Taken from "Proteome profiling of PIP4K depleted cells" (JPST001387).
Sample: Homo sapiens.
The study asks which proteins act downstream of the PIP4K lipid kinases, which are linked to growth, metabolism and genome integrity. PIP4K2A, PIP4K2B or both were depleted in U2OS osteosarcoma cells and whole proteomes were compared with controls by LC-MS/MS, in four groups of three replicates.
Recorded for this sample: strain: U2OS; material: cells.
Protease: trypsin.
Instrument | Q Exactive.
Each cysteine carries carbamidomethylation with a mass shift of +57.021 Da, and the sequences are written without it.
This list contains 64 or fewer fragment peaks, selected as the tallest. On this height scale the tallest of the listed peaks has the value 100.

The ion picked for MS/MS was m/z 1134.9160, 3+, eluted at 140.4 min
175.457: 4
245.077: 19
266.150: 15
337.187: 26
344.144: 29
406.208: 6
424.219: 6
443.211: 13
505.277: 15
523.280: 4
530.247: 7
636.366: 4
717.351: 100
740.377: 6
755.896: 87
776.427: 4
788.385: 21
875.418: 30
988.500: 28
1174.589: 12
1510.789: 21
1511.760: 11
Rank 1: DEVVSPLPSALQGPSGSLSAPPAASVISAPPSSSSR 90%
Mods: none | Elemental formula: C146H240N40O53 | Calculated mass: 3401.7314 Da | Error: -1.5 ppm | Matched intensity: 90% | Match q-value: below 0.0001 | Protein: 7SK snRNA methylphosphate capping enzyme (MEPCE, Q7L2J0) | Location: 326-361 | Taxon: Homo sapiens | Order not fixed by the main ion series: D1-E2, P6-L7, P8-A20, P21-A24, S25-V26, P30-R36
Ion assignments: 245.077 b2, 266.150 internal APP, 337.187 internal APPA, 344.144 b3, 424.219 internal PPAAS, 443.211 b4, 530.247 b5, 717.351 y7, 740.377 b7, 755.896 y16^2, 788.385 y8, 875.418 y9, 988.500 y10, 1174.589 y12, 1510.789 y16